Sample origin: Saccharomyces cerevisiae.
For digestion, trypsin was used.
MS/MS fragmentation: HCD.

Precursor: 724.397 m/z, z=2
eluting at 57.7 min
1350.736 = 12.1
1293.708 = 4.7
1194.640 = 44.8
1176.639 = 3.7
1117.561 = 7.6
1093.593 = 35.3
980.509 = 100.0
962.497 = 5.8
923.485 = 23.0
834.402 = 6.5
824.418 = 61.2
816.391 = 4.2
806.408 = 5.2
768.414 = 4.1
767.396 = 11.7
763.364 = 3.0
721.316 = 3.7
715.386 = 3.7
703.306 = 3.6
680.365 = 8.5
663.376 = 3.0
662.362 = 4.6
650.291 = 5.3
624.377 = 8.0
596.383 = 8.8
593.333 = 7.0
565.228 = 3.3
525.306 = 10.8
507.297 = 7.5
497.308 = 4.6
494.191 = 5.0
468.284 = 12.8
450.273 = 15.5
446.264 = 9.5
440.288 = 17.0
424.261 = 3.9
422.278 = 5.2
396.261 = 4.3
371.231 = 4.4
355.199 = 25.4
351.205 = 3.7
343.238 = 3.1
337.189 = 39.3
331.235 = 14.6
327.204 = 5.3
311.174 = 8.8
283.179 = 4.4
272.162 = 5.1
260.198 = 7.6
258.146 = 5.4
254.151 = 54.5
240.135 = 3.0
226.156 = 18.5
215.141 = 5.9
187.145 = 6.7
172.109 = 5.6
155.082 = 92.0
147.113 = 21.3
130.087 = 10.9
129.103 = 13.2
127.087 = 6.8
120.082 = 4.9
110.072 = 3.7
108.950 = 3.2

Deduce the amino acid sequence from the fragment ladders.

Charge 2+ and m/z 724.397 put the neutral mass of the precursor at 1446.779 Da.

In the y series, reading runs from the C-terminus and begins at water plus a proton (19.018):
y1 147.113: +128.095 = K
y2 260.198: +113.085 = L/I
y3 331.235: +71.037 = A
y4 446.264: +115.029 = D
y5 593.333: +147.069 = F
y6 680.365: +87.032 = S
y7 767.396: +87.031 = S
y8 824.418: +57.022 = G
y9 923.485: +99.067 = V
y10 980.509: +57.024 = G
y11 1093.593: +113.084 = L/I
y12 1194.640: +101.047 = T
y13 1293.708: +99.068 = V
y14 1350.736: +57.028 = G
Step from the last y ion to MH+: 97.05 = P

In the b series, reading runs from the N-terminus and begins at a proton (1.007):
b2 155.082: +154.075 = a gap consistent with G + P
b3 254.151: +99.069 = V
b4 355.199: +101.048 = T
b5 468.284: +113.085 = L/I
b6 525.306: +57.022 = G
b7 624.377: +99.071 = V
b 1117.561: +493.184 = a stretch of undetermined residues
From the last b ion to the whole peptide (MH+ - H2O): 312.22 = a gap consistent with R + R

The peptide PGVTLGVGSSFDALK is the match, with a theoretical mass of 1446.772 Da. The mass differences alone cannot distinguish L from I.

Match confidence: confident
Peaks accounted for:
120.082 immonium F
127.087 a2
129.103 y1-H2O
130.087 y1-NH3
147.113 y1
155.082 b2
187.145 TL-CO internal
215.141 TL internal
226.156 a3
240.135 GVT-H2O internal
254.151 b3
258.146 GVT internal
260.198 y2
272.162 TLG internal
327.204 a4
331.235 y3
337.189 b4-H2O
355.199 b4
371.231 GVTL internal
440.288 a5
446.264 y4
450.273 b5-H2O
468.284 b5
497.308 a6
507.297 b6-H2O
525.306 b6
593.333 y5
596.383 a7
624.377 b7
680.365 y6
715.386 parent-H2O++
767.396 y7
806.408 y8-H2O
824.418 y8
923.485 y9
962.497 y10-H2O
980.509 y10
1093.593 y11
1117.561 b12
1176.639 y12-H2O
1194.640 y12
1293.708 y13
1350.736 y14